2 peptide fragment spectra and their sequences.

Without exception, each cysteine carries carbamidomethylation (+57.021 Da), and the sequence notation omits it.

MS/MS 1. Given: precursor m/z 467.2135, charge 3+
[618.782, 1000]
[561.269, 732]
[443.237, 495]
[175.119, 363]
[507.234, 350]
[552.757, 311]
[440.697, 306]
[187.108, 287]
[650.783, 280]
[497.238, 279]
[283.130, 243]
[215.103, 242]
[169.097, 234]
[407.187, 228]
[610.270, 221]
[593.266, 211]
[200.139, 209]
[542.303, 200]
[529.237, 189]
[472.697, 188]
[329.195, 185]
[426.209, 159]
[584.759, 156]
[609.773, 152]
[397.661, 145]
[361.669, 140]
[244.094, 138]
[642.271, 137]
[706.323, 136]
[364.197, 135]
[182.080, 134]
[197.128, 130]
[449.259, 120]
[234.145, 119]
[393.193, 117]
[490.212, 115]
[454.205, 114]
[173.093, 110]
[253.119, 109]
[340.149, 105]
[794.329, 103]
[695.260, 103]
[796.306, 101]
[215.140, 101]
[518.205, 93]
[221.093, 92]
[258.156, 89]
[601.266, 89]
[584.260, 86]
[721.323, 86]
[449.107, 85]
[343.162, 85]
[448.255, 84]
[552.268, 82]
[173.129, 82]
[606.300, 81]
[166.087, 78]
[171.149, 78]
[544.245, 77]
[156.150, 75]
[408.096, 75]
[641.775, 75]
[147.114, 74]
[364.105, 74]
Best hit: VDQLSNDVNAM(+15.99)R plus a sodium ion in place of a proton (+21.982 Da), site not determined
Posterior probability: 90%
Peaks accounted for: 175.119 = y1, 187.108 = a2, 215.103 = b2, 258.156 = y2-64, 329.195 = y3-64, 343.162 = b3, 393.193 = y3, 440.697 = y8-64(2+), 443.237 = y4-64, 472.697 = y8(2+), 490.212 = y4-17, 497.238 = y9-64(2+), 507.234 = y4, 529.237 = y9(2+), 542.303 = y5-64, 561.269 = y10-64(2+), 584.260 = y10-18(2+), 584.759 = y10-17(2+), 593.266 = y10(2+), 606.300 = y5, 618.782 = y11-64(2+), 641.775 = y11-18(2+), 642.271 = y11-17(2+), 650.783 = y11(2+), 794.329 = b7

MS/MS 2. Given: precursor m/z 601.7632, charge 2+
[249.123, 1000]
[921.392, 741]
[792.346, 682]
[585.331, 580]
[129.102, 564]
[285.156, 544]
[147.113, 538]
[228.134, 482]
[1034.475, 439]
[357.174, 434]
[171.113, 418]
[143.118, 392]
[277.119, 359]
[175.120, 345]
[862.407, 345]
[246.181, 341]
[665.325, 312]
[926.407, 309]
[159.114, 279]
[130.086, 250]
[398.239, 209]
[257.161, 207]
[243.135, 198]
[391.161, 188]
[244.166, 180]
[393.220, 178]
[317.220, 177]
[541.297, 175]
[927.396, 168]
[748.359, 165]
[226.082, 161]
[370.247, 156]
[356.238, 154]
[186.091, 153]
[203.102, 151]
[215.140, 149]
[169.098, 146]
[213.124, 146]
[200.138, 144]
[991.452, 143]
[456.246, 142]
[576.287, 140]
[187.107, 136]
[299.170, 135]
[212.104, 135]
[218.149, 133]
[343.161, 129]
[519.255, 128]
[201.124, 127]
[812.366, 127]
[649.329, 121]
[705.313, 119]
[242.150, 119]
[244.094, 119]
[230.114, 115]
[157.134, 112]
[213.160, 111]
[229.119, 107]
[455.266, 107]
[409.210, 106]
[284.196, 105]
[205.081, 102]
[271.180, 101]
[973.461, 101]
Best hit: FENM(+15.99)GAQM(+31.99)VK
Posterior probability: 90%
Molecular formula: C49H79N13O18S2 | Calculated monoisotopic mass: 1201.5107 Da
Peaks accounted for: 129.102 = y1-18, 130.086 = y1-17, 147.113 = y1, 246.181 = y2, 249.123 = a2, 277.119 = b2, 391.161 = b3, 409.210 = y3, 665.325 = y6, 812.366 = y7, 862.407 = y8-64, 926.407 = y8, 991.452 = y9-64

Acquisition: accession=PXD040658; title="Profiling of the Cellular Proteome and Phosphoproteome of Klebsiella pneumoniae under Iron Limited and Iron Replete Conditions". The sample originates from Escherichia coli. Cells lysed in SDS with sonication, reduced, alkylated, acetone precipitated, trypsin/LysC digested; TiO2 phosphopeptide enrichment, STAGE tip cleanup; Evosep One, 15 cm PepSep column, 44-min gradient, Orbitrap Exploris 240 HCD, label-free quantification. Sample conditions: strain: ATCC 700721; material: cells; treatment: iron replete (10 µM FeSO4); medium: M9 minimal medium; extract: phosphopeptide enrichment (TiO2). Proteins were cut into peptides with trypsin. Fragmentation: HCD; instrument: Orbitrap Exploris 240.